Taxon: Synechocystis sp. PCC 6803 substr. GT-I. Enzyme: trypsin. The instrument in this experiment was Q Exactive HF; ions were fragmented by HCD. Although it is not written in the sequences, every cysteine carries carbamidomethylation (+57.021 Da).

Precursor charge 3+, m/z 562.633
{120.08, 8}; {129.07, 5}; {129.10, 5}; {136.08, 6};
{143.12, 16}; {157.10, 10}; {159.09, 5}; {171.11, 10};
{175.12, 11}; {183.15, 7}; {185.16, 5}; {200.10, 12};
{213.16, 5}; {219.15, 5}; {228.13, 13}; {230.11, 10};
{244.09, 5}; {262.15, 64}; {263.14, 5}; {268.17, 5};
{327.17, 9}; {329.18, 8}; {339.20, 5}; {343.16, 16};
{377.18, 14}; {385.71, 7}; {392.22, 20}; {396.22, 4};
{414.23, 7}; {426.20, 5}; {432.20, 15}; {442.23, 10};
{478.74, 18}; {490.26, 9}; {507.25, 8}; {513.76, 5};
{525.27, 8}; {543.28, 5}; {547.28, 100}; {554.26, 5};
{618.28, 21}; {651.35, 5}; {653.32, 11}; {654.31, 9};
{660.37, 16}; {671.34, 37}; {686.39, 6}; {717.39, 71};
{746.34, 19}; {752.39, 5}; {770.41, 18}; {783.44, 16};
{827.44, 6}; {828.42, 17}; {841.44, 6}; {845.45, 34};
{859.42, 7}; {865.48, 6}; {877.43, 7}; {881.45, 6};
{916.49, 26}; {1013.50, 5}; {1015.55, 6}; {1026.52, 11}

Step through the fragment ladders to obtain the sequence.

The precursor appears at m/z 562.633 with charge 3+; its neutral mass is 1684.877 Da.

The y series goes from the C-terminus, and its starting value is water plus a proton (19.018):
y1 175.12: +156.10 = R
y2 262.15: +87.03 = S
y3 377.18: +115.03 = D
y4 490.26: +113.08 = L/I
y5 547.28: +57.02 = G
y6 660.37: +113.09 = L/I
y7 717.39: +57.02 = G
y8 845.45: +128.06 = Q
y9 916.49: +71.04 = A
y10 1015.55: +99.06 = V
Last y -> MH+ (whole peptide): 670.33 = an unassigned stretch

b ladder (N-terminus first), start = proton (1.007):
b? 157.10: +156.09 = perhaps R, or G + V (order unknown)
b? 228.13: +71.03 = A
b? 343.16: +115.03 = D
b? 442.23: +99.07 = V
b? 543.28: +101.05 = T
b? 671.34: +128.06 = Q
b? 770.41: +99.07 = V
b? 841.44: +71.03 = A
b? 1026.52: +185.08 = perhaps A + N, or G + Q (order unknown)

Putting the steps together: {156.09}ADVTQVAQGLGLDSR. This is not a full sequence. I and L are not distinguished.

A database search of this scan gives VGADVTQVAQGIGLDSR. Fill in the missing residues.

156.09: VG, 156.090 by calculation
The peptide's calculated mass is 1684.874 Da.

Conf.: very strong
Interpreted peaks:
547.28  y5
717.39  y7
262.15  y2
671.34  b7
845.45  y8
916.49  y9
770.41  b8
828.42  y8-NH3
660.37  y6
143.12  int. VA-CO
343.16  b4
377.18  y3
228.13  b3
200.10  int. AQ
653.32  b7-H2O
1026.52  b11
175.12  y1
442.23  b5
157.10  b2
171.11  int. VA
230.11  int. TQ
490.26  y4
654.31  b7-NH3
329.18  int. VTQ
525.27  b6-H2O
414.23  y8-H2O^2+
1015.55  y10
841.44  b9
827.44  y8-H2O
543.28  b6
244.09  int. GAD
129.10  a2
752.39  b8-H2O
129.07  int. GA